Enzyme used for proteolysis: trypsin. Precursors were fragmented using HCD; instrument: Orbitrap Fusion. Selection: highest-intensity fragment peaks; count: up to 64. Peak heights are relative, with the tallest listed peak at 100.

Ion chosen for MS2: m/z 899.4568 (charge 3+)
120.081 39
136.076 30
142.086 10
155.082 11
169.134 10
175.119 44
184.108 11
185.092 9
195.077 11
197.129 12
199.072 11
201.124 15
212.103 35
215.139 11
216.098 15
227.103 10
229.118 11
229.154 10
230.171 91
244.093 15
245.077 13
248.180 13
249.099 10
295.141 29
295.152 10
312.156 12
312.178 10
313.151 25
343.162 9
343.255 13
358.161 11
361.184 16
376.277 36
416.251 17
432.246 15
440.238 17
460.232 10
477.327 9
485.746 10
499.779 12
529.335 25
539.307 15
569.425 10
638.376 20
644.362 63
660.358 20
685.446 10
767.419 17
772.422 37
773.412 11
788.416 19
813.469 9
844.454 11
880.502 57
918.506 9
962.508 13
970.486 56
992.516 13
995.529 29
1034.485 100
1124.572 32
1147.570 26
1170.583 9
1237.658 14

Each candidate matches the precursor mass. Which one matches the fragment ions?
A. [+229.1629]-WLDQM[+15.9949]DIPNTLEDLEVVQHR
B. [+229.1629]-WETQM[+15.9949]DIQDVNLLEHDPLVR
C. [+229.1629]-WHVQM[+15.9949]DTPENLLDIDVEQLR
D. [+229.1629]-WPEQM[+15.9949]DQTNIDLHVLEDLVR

[+229.1629]-WLDQM[+15.9949]DIPNTLEDLEVVQHR (A). Matched b and y ions: 16 for A, 2 for B, 3 for C and 2 for D.

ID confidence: very strong, 99%
Fragment annotation: 175.119 = y1+, 184.108 = int(PN-CO), 197.129 = int(TL-H2O), 201.124 = int(LD-CO), 212.103 = int(PN), 215.139 = int(TL), 216.098 = int(NT), 229.118 = int(LD), 230.171 = cleaved tag, 244.093 = int(DQ), 245.077 = int(ED), 295.141 = int(PNT-H2O), 295.152 = y2-NH3+, 312.178 = y2+, 313.151 = int(PNT), 358.161 = int(LED), 416.251 = b1+, 432.246 = y7-NH3++, 440.238 = y3+, 529.335 = b2+, 539.307 = y4+, 638.376 = y5+, 644.362 = b3+, 767.419 = y6+, 772.422 = b4+, 880.502 = y7+, 970.486 = b6-CH4SO+, 995.529 = y8+, 1034.485 = b6+, 1124.572 = y9+, 1147.570 = b7+, 1237.658 = y10+